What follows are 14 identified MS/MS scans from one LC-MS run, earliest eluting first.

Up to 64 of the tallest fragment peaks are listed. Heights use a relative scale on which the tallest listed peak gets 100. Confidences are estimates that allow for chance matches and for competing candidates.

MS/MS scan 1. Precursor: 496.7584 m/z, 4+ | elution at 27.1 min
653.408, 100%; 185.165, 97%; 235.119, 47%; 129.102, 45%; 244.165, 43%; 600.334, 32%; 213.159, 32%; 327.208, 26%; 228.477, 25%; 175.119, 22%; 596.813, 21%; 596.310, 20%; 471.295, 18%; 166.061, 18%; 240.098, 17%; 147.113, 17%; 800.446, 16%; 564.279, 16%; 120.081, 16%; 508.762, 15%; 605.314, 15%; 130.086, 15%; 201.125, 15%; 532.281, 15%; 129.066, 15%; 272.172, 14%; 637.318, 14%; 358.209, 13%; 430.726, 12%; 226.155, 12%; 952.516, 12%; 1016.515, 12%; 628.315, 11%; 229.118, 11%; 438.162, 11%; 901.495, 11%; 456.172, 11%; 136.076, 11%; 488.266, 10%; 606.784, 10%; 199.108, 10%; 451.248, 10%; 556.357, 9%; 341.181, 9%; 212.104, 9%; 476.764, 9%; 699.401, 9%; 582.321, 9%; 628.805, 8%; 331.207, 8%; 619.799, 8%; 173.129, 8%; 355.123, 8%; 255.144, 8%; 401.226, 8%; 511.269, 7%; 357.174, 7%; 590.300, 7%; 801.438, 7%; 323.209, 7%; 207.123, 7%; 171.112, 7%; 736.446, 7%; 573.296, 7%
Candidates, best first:
1. TPHPHEEKVETVEINPK (99%)
Molecular formula: C87H138N24O29
Backbone bonds with an ion: 9 of 16
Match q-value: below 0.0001
Residues whose order the peaks leave open: H3-E10
Peak annotations:
147.11: y1 +K
244.17: y2 +P
358.21: y3 +N
471.30: y4 +I
600.33: y5 +E
699.40: y6 +V
800.45: y7 +T
628.32: y16^3
199.11: b2 +TP
129.10: y1-18
130.09: y1-17
226.16: y2-18
341.18: y3-17
582.32: y5-18
171.11: a2

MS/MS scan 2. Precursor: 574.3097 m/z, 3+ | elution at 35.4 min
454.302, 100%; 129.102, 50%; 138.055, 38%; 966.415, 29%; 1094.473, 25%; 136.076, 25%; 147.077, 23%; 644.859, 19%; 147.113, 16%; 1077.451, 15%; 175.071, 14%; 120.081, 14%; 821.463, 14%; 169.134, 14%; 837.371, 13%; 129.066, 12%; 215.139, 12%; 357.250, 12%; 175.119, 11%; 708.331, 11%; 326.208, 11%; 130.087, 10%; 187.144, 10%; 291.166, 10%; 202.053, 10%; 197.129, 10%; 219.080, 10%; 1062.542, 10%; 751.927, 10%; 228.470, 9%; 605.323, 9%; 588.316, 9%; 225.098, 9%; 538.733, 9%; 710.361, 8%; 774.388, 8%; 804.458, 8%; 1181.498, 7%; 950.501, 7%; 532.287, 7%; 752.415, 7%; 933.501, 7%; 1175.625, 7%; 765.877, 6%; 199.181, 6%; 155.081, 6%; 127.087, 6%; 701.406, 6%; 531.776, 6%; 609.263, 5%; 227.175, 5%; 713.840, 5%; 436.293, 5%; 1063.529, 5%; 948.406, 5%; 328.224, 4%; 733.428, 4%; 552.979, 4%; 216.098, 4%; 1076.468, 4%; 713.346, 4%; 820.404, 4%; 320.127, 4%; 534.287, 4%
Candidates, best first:
1. AM(ox)TILLEEAKAKDSGK (99%)
Molecular formula: C73H129N19O26S
Backbone bonds with an ion: 11 of 15
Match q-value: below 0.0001
Residues whose order the peaks leave open: A1-M2, A9-K10, K12-D13, S14-G15
Peak annotations:
147.11: y1 +K
291.17: y3 +SG
534.29: y5 +KD
605.32: y6 +A
804.46: y8 +AK
933.50: y9 +E
1062.54: y10 +E
531.78: y10^2
1175.63: y11 +L
588.32: y11^2
644.86: y12^2 +L
701.41: y13^2 +I
751.93: y14^2 +T
219.08: b2 +AM(ox)
320.13: b3 +T
129.10: y1-18
130.09: y1-17
155.08: b2-64
552.98: parent-64^3

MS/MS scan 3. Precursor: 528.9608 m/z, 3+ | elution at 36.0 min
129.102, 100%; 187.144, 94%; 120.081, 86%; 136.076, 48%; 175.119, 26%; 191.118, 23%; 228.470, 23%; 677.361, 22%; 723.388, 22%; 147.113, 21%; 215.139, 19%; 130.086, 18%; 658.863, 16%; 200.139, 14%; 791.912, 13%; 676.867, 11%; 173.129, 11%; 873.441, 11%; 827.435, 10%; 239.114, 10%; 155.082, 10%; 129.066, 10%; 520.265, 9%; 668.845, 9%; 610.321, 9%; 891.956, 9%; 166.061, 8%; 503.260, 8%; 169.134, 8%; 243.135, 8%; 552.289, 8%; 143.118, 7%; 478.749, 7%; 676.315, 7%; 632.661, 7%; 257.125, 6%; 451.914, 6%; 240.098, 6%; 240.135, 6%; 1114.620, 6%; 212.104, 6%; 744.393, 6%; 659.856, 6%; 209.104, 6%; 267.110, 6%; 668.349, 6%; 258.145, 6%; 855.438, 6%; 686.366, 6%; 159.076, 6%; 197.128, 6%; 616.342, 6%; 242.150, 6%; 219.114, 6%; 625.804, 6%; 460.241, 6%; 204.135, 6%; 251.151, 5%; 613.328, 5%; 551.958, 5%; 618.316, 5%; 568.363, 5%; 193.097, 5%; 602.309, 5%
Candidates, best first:
1. TIQQLKEQLNNQK (99%)
Molecular formula: C67H117N21O23
Backbone bonds with an ion: 7 of 12
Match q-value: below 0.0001
Residues whose order the peaks leave open: T1-I2, L5-K6, N10-Q12
Peak annotations:
147.11: y1 +K
503.26: y4 +NNQ
616.34: y5 +L
744.39: y6 +Q
873.44: y7 +E
1114.62: y9 +LK
215.14: b2 +TI
129.10: y1-18
130.09: y1-17
258.15: y2-17
855.44: y7-18
613.33: y10-17^2
676.87: y11-18^2
677.36: y11-17^2
197.13: b2-18
187.14: a2

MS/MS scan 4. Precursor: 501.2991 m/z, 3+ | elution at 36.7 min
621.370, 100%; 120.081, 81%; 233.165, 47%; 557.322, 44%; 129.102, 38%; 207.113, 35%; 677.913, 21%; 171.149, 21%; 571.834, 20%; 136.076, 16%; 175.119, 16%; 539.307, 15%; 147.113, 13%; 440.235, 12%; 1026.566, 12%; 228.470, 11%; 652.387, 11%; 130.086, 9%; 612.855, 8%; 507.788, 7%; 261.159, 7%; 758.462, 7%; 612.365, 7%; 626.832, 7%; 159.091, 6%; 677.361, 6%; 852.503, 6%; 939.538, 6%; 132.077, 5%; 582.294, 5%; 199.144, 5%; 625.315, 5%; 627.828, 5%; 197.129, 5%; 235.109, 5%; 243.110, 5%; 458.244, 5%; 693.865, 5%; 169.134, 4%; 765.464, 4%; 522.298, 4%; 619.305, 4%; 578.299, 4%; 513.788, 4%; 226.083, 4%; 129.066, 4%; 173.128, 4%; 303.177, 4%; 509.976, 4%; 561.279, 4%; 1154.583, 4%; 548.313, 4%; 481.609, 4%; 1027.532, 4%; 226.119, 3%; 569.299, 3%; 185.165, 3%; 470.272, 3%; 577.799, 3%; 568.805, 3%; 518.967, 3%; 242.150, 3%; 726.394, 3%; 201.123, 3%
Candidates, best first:
1. FIVVREPSGTLRK (99%)
Molecular formula: C68H116N20O18
Backbone bonds with an ion: 6 of 12
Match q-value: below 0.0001
Residues whose order the peaks leave open: R5-E6, P7-R12
Peak annotations:
147.11: y1 +K
758.46: y7
522.30: y9^2 +RE
571.83: y10^2 +V
621.37: y11^2 +V
677.91: y12^2 +I
261.16: b2 +FI
129.10: y1-18
130.09: y1-17
1026.57: y9-17
513.79: y9-17^2
612.37: y11-18^2
612.86: y11-17^2
233.17: a2
171.15: VV-28 internal
199.14: VV internal
120.08: Imm-F
Likely interfering peptide: SFNQSSSLIVHQR/3 at m/z 501.59, with y1 175.12, b2 235.11, y2 303.18, y3 440.24, y4 539.31, y5 652.39, y7 852.50, y8 939.54

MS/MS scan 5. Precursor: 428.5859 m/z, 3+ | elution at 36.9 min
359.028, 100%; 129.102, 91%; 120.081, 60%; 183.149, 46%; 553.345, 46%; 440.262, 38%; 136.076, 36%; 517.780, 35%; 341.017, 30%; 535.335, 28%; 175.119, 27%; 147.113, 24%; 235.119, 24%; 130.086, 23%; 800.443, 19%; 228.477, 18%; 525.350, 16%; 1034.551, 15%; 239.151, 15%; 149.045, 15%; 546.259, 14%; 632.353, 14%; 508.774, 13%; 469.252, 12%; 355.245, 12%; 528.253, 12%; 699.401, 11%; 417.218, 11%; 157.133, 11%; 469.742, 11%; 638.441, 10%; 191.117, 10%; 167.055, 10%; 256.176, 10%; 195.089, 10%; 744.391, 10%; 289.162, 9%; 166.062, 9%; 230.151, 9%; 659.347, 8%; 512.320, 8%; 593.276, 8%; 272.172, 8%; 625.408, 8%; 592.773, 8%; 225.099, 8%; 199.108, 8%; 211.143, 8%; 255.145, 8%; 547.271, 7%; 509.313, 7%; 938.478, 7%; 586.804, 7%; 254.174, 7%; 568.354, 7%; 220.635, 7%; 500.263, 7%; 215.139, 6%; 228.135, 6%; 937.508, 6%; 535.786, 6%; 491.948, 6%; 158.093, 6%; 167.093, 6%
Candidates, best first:
1. KLAQALLEQGGR (90%)
Molecular formula: C55H98N18O17
Backbone bonds with an ion: 6 of 11
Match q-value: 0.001
Residues whose order the peaks leave open: K1-A5
Peak annotations:
175.12: y1 +R
289.16: y3 +GG
417.22: y4 +Q
546.26: y5 +E
659.35: y6 +L
512.32: b5
625.41: b6 +L
158.09: y1-17
528.25: y5-18
Likely interfering peptide: VRVPTIPITKPHTMKPAPR/5 at m/z 428.66, with b2 256.18, y2 272.17, b3 355.25, y4 440.26, b5 553.35, y5 568.35, y6 699.40, y7 800.44, y8 937.51, y9 1034.55

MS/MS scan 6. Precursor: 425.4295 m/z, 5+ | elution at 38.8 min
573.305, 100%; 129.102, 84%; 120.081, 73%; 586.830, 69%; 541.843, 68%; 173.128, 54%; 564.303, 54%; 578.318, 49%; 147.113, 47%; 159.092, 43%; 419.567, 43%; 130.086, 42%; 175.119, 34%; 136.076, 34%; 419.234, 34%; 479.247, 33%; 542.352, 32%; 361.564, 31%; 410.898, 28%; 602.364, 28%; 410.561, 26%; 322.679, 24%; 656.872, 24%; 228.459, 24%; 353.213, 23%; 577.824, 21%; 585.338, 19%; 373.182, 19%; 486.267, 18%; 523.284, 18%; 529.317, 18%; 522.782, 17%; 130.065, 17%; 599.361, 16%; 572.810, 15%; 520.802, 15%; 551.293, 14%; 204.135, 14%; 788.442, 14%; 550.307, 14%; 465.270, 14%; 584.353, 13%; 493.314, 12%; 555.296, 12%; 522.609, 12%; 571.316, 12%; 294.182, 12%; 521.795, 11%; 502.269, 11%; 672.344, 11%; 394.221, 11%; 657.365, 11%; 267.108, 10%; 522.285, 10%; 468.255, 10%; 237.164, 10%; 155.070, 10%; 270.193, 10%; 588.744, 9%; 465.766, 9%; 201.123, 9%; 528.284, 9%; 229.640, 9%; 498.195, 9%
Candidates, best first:
1. SLEHSGSLDDPNRISLVKR (90%)
Molecular formula: C89H151N29O31
Backbone bonds with an ion: 6 of 18
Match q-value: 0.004
Residues whose order the peaks leave open: S1-L2, E3-L8, N12-K18
Peak annotations:
175.12: y1 +R
493.31: y8^2
541.84: y9^2 +P
361.56: y9^3
599.36: y10^2 +D
656.87: y11^2 +D
201.12: b2 +SL
173.13: a2
Likely interfering peptide: TDRLWERLGK/3 at m/z 425.24, with y1 147.11, y2 204.14, b3 373.18, b4 486.27, y5 602.36, b5 672.34, y6 788.44

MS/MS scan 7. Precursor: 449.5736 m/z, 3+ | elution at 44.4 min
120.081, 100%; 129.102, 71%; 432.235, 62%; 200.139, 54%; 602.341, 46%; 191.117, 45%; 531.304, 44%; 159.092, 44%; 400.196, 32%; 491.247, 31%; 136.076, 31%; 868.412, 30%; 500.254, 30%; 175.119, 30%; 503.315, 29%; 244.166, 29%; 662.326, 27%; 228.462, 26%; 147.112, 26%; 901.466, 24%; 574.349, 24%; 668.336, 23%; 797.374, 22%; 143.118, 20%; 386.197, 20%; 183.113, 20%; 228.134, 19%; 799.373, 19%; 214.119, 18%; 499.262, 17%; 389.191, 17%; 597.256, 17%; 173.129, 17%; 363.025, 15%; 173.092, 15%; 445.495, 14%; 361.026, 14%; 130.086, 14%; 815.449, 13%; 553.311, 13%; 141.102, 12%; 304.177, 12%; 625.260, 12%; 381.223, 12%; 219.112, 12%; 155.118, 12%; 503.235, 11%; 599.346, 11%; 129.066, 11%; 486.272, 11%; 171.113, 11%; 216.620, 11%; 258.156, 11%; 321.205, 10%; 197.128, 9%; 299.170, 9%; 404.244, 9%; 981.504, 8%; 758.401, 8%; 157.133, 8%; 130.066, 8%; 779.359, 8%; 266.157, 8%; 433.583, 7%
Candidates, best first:
1. AFNLSSQLTTHK (90%)
Molecular formula: C59H95N17O19
Backbone bonds with an ion: 5 of 11
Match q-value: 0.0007
Residues whose order the peaks leave open: A1-F2, N3-L4, S5-Q7, T9-H11
Peak annotations:
147.11: y1 +K
486.27: y4 +TTH
599.35: y5 +L
901.47: y8 +SSQ
219.11: b2 +AF
129.10: y1-18
130.09: y1-17
499.26: y9-17^2
191.12: a2
120.08: Imm-F
Likely interfering peptide: RFQVAVNLAEDTAHPK/4 at m/z 449.74, with y2 244.17, b2 304.18, y3 381.22, b3 432.24, b4 531.30, y5 553.31, b5 602.34, y6 668.34, y7 797.37, b7 815.45, y8 868.41

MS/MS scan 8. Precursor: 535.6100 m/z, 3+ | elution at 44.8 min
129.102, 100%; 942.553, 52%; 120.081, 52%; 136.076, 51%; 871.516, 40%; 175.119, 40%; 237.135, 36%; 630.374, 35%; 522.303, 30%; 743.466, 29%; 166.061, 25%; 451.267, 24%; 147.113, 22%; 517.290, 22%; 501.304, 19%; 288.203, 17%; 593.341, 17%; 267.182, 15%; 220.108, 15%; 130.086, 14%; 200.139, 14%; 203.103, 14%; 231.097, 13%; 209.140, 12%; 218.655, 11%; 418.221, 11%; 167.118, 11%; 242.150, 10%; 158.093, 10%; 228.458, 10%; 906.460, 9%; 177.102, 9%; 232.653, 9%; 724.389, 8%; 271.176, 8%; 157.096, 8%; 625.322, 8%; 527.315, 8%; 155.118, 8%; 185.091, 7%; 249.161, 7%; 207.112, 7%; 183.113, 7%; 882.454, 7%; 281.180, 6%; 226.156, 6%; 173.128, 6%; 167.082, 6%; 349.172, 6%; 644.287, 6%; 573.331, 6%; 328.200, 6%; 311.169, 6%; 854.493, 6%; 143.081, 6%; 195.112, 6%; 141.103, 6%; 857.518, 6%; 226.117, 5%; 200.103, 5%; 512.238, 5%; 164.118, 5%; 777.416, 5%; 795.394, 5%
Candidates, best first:
1. TEIQNIEFEPKEK (90%)
Molecular formula: C71H113N17O25
Backbone bonds with an ion: 5 of 12
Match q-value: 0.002
Residues whose order the peaks leave open: T1-E2, I3-I6, F8-E9, P10-E12
Peak annotations:
147.11: y1 +K
501.30: y4 +PKE
777.42: y6 +FE
906.46: y7 +E
231.10: b2 +TE
129.10: y1-18
130.09: y1-17
242.15: y4-18^2
203.10: a2
120.08: Imm-F
Likely interfering peptide: KAQLIVGWR/2 at m/z 535.83, with y1 175.12, b2 200.14, b3 328.20, y3 418.22, y4 517.29, y5 630.37, y7 871.52, y8 942.55

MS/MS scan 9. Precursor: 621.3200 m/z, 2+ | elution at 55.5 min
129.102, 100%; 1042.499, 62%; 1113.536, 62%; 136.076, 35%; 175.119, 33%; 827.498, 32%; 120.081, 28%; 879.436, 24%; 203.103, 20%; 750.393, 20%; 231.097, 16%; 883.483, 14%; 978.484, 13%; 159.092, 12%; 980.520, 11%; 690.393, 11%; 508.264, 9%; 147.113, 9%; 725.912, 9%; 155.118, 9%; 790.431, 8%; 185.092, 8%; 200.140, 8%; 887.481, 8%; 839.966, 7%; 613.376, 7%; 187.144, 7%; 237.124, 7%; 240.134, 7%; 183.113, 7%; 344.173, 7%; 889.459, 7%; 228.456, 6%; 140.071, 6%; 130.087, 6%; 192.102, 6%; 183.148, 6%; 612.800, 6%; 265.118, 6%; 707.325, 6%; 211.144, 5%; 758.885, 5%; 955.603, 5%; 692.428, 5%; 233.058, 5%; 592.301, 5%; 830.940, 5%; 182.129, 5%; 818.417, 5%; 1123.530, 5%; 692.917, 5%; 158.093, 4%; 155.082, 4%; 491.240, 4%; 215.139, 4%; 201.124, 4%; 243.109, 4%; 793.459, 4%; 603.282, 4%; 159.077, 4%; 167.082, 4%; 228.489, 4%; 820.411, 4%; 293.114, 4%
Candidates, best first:
1. KAYEELFWR (99%)
Molecular formula: C60H84N14O15
Backbone bonds with an ion: 6 of 8
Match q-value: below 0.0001
Residues whose order the peaks leave open: E5-L6, F7-W8
Peak annotations:
175.12: y1 +R
508.26: y3 +FW
750.39: y5 +EL
879.44: y6 +E
1042.50: y7 +Y
1113.54: y8 +A
200.14: b2 +KA
158.09: y1-17
344.17: y2-17
491.24: y3-17
182.13: b2-18
183.11: b2-17
603.28: b5-18
612.80: parent-17^2
265.12: YE-28 internal
293.11: YE internal
120.08: Imm-F
136.08: Imm-Y
159.09: Imm-W

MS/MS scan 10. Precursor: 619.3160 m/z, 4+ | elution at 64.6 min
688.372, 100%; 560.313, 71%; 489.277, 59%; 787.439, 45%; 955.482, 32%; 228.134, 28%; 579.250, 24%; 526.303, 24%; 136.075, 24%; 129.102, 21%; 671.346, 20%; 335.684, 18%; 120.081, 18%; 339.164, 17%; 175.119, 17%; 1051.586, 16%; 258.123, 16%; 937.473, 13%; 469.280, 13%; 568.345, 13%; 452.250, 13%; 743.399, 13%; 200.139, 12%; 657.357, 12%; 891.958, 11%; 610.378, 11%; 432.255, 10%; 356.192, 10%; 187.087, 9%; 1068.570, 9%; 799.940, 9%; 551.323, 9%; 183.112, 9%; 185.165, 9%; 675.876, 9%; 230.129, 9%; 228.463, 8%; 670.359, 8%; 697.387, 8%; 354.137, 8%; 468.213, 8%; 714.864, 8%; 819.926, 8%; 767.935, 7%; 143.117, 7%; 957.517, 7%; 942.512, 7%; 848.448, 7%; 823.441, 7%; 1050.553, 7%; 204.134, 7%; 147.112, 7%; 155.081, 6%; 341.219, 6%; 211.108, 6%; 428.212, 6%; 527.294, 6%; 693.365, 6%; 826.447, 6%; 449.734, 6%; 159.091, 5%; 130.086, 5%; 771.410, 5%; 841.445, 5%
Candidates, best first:
1. HTDPQISGPLADLFRQHEIDGK (90%)
Molecular formula: C108H168N32O35
Backbone bonds with an ion: 9 of 21
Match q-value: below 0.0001
Residues whose order the peaks leave open: H1-D3, P4-Q5, A11-D20
Peak annotations:
147.11: y1 +K
204.13: y2 +G
714.86: y12^2
771.41: y13^2 +L
819.93: y14^2 +P
848.45: y15^2 +G
891.96: y16^2 +S
354.14: b3 +HTD
579.25: b5 +PQ
129.10: y1-18
130.09: y1-17
120.08: Imm-F

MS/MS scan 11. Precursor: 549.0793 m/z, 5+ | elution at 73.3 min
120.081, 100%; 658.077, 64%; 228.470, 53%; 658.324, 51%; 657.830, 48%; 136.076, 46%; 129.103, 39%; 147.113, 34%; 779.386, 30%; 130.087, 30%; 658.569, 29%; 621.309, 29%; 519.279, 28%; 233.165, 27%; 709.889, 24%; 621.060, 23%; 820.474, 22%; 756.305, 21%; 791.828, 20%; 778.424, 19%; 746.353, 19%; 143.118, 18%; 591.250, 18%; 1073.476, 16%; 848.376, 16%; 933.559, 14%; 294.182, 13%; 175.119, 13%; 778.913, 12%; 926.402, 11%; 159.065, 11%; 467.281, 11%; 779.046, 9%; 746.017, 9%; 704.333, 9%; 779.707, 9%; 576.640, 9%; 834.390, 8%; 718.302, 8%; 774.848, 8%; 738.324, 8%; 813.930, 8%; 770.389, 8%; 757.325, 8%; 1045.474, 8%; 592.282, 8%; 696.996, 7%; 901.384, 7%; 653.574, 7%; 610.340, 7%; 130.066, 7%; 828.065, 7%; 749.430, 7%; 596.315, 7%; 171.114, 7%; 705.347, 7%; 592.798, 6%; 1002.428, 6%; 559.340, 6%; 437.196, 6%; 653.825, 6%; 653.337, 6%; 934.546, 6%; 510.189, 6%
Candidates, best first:
1. LFDRGDFYTAHGEDALLAAREVFK (99%)
Molecular formula: C125H185N33O37
Backbone bonds with an ion: 12 of 23
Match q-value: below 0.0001
Residues whose order the peaks leave open: L1-D6, F7-Y8, G12-D14, A19-V22
Peak annotations:
147.11: y1 +K
294.18: y2 +F
749.43: y6
820.47: y7 +A
933.56: y8 +L
467.28: y8^2
559.34: y10^2 +AL
709.89: y13^2 +GED
778.42: y14^2 +H
519.28: y14^3
813.93: y15^2 +A
576.64: y16^3 +T
704.33: b6
848.38: b15^2
129.10: y1-18
130.09: y1-17
834.39: b7-17
233.17: a2
120.08: Imm-F
136.08: Imm-Y

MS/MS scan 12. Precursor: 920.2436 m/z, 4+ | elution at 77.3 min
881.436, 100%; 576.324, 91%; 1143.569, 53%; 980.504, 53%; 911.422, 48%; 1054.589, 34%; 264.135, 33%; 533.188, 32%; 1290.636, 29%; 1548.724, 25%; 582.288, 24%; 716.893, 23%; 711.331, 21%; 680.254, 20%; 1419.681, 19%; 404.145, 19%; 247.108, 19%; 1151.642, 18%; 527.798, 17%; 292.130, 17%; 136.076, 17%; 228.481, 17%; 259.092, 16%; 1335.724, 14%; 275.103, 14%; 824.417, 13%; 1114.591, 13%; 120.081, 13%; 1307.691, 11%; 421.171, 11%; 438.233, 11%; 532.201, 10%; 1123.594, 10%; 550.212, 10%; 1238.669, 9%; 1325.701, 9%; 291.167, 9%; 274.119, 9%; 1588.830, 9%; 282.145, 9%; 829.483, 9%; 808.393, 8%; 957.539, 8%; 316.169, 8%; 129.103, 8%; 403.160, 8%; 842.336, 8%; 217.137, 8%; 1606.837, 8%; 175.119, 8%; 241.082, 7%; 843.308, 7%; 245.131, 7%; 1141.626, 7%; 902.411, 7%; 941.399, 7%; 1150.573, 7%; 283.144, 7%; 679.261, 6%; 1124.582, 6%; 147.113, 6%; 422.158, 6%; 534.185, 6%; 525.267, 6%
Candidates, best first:
1. LMAVTEYIPPKPAIHPSCLPSPPSPPQEEIGLIR (90%)
Molecular formula: C168H269N41O47S2
Backbone bonds with an ion: 11 of 33
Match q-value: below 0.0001
Residues whose order the peaks leave open: L1-M2, V4-Y7, I8-S21, E28-I33
Peak annotations:
175.12: y1 +R
829.48: y7
957.54: y8 +Q
1054.59: y9 +P
527.80: y9^2
1151.64: y10 +P
576.32: y10^2
1238.67: y11 +S
1335.72: y12 +P
716.89: y13^2 +P
245.13: b2 +LM
316.17: b3 +A
808.39: b7
1123.59: b21^2
1114.59: b21-18^2
217.14: a2
264.14: PSP-18 internal
282.15: PSP internal
136.08: Imm-Y
Likely interfering peptide: QYEEFYVGLEGSFGSK/2 at m/z 920.43, with y1 147.11, y3 291.17, b2 292.13, b3 421.17, y4 438.23, y5 525.27, b4 550.21, y6 582.29, y7 711.33, y8 824.42, y9 881.44, y10 980.50, y11 1143.57, y12 1290.64, y13 1419.68, y14 1548.72

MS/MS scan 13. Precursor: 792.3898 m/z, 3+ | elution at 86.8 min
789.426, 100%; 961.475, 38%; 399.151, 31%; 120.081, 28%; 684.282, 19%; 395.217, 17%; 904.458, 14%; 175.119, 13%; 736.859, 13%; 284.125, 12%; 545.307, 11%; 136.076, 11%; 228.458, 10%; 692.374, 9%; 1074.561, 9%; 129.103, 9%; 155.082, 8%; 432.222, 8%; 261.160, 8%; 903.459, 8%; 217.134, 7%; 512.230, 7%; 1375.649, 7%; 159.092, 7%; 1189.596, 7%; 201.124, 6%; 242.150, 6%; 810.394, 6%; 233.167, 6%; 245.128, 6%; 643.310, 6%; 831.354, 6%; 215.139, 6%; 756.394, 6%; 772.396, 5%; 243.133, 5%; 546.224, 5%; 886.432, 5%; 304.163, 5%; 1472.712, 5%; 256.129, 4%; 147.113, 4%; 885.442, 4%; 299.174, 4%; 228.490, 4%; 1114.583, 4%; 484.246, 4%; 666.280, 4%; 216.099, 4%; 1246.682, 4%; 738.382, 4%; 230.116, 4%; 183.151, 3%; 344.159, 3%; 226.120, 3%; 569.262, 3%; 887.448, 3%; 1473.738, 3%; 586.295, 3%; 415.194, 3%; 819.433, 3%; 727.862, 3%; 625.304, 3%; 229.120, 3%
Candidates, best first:
1. LESQQGLFPGEDLGDPFLQER (99%)
Molecular formula: C105H159N27O36
Backbone bonds with an ion: 16 of 20
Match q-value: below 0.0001
Residues whose order the peaks leave open: L1-E2, S3-Q5, G10-E11
Peak annotations:
175.12: y1 +R
304.16: y2 +E
432.22: y3 +Q
545.31: y4 +L
692.37: y5 +F
789.43: y6 +P
395.22: y6^2
904.46: y7 +D
961.48: y8 +G
1074.56: y9 +L
1189.60: y10 +D
1375.65: y12 +GE
1472.71: y13 +P
736.86: y13^2
810.39: y14^2 +F
243.13: b2 +LE
586.30: b5 +SQQ
643.31: b6 +G
756.39: b7 +L
903.46: b8 +F
415.19: y3-17
772.40: y6-17
727.86: y13-18^2
569.26: b5-17
625.30: b6-18
738.38: b7-18
885.44: b8-18
886.43: b8-17
215.14: a2
155.08: PG internal
201.12: DL-28 internal
216.10: SQ internal
217.13: FP-28 internal
229.12: DL internal
233.17: LF-28 internal
242.15: LQ internal
245.13: FP internal
261.16: LF internal
284.13: PGE internal
299.17: QGL internal
344.16: SQQ internal
399.15: PGED internal
120.08: Imm-F

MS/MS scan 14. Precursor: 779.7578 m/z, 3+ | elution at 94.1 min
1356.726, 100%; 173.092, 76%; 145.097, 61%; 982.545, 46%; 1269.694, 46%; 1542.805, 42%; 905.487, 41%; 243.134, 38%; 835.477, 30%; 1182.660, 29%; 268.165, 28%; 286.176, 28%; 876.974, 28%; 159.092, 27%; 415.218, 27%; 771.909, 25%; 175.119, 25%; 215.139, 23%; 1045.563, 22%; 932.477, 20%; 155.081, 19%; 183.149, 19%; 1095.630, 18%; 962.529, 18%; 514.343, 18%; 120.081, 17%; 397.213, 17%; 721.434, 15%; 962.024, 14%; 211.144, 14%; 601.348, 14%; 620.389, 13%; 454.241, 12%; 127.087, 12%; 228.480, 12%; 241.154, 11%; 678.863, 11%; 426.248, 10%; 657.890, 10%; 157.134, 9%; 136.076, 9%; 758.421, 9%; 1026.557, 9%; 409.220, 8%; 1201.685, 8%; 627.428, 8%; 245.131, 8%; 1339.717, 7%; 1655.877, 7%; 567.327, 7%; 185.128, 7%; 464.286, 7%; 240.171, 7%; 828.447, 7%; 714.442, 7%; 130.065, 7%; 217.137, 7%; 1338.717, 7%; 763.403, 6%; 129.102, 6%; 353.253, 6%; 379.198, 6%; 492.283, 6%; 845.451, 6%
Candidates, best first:
1. TAIELGPLWSSSLFNTGFLKR (99%)
Molecular formula: C109H169N27O30
Backbone bonds with an ion: 16 of 20
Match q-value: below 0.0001
Residues whose order the peaks leave open: T1-A2, G17-K20
Peak annotations:
175.12: y1 +R
620.39: y5
721.43: y6 +T
835.48: y7 +N
982.55: y8 +F
1095.63: y9 +L
1182.66: y10 +S
1269.69: y11 +S
1356.73: y12 +S
678.86: y12^2
1542.81: y13 +W
771.91: y13^2
1655.88: y14 +L
828.45: y14^2
876.97: y15^2 +P
905.49: y16^2 +G
962.02: y17^2 +L
1026.56: y18^2 +E
173.09: b2 +TA
286.18: b3 +I
415.22: b4 +E
1338.72: y12-18
155.08: b2-18
268.17: b3-18
145.10: a2
157.13: AI-28 internal
183.15: PL-28 internal
185.13: AI internal
211.14: PL internal
215.14: IE-28 internal
243.13: IE internal
120.08: Imm-F
159.09: Imm-W
962.53: y17^2 13C
1339.72: y12-18 13C

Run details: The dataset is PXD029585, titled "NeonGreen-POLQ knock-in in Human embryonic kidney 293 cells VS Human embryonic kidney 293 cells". The sample derives from Homo sapiens. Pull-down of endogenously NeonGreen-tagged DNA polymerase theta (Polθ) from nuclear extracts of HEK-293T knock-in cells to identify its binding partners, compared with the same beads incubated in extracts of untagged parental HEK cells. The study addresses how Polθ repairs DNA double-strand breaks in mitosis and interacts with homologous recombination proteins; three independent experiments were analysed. Sample conditions: strain: HEK-293T; material: nuclear extract; extract: mNeonGreen-Trap immunoprecipitation. Digest: trypsin. How were the spectra acquired? On Orbitrap Exploris 480, using HCD.